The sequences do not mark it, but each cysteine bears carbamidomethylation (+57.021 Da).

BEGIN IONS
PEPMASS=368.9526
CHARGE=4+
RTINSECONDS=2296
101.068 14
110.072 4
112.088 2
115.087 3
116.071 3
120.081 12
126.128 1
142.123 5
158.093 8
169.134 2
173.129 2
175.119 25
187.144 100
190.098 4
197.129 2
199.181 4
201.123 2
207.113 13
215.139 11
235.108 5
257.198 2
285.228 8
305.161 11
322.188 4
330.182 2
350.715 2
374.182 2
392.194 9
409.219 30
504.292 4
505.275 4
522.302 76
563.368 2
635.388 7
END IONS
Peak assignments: y1 at 175.119 | y4 at 563.368 | y5^2 at 350.715 | y1-NH3 at 158.093 | a2 at 215.139 | immonium H at 110.072 | immonium R-NH3 at 112.088 | immonium F at 120.081
ID: ELNSLTDHFIKR
Probability: 90%
PTMs: none; Molecular formula: C65H105N19O20; Precursor mass error: +2.0 ppm; Intensity explained: 17%; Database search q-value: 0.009; Order taken from the database: E1-D7, F9-K11

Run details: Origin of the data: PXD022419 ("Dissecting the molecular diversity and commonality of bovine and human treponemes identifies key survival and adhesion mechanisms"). Sample details: organism: Treponema pedis; material: cell pellet. The protease here was trypsin. The peptides were measured on Q Exactive.